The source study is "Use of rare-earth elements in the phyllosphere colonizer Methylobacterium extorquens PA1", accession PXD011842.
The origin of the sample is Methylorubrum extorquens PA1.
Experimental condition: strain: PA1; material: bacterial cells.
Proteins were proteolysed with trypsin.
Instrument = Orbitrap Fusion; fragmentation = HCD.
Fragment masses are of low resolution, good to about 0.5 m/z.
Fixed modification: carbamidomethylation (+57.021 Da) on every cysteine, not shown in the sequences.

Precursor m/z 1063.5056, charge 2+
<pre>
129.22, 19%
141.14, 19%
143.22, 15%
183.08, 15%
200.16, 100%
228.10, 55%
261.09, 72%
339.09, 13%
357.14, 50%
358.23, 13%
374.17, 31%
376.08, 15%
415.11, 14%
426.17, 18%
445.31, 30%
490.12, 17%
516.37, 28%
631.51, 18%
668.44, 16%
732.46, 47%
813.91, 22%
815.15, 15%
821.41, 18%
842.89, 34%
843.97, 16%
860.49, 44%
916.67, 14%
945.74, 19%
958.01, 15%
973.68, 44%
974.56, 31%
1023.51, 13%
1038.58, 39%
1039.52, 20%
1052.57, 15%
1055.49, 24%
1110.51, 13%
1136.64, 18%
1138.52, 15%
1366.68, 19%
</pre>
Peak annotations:
mz,ion
261.09,y2
374.17,y3
445.31,y4
516.37,y5
631.51,y6
732.46,y7
860.49,y8
973.68,y9
1136.64,y10
228.10,b2
357.14,b3
129.22,y1-H2O
339.09,b3-H2O
426.17,b4-H2O
200.16,a2
1366.68,a12
1055.49,prec-NH3++
358.23,b3 isotope
974.56,y9 isotope
First choice: NIESGPYDNYIQTDAAINK
Confidence: near certain, 99%
Chemical formula: C92H140N24O34
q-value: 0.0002